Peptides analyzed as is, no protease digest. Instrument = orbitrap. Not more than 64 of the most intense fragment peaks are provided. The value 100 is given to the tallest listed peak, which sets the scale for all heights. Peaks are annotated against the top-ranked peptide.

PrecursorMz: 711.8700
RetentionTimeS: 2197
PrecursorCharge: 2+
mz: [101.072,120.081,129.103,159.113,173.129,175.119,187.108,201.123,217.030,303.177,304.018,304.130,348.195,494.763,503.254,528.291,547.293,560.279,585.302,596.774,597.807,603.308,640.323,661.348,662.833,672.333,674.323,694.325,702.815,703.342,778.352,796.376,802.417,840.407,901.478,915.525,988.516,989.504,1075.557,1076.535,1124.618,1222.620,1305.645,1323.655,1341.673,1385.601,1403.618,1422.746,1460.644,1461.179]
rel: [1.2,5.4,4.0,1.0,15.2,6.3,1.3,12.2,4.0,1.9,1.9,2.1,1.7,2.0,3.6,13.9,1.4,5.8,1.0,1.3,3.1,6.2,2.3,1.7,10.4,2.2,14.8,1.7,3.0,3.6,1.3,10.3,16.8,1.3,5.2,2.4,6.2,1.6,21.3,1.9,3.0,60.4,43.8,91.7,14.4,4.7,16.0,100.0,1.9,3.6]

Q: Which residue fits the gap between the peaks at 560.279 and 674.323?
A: Delta = 114.044; match: asparagine (N) (residue mass 114.043).

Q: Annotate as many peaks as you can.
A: y1 175.119; y5 503.254; y6 560.279; y7 674.323; y8 802.417; y9 901.478; y10 988.516; y10²⁺ 494.763; y11 1075.557; y12 1222.620; y13²⁺ 661.348; b2 201.123; b3 348.195; b6-H2O 603.308; a2 173.129; F immonium 120.081

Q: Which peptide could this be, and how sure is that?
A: TVFSSVKNGPGSSR - very strong, 99%

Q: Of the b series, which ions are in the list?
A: b2 and b3.

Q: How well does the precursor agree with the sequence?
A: Theoretical m/z 711.8704; mass error -0.6 ppm.

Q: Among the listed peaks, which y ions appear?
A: y1, y5, y6, y7, y8, y9, y10, y11, y12 and y13.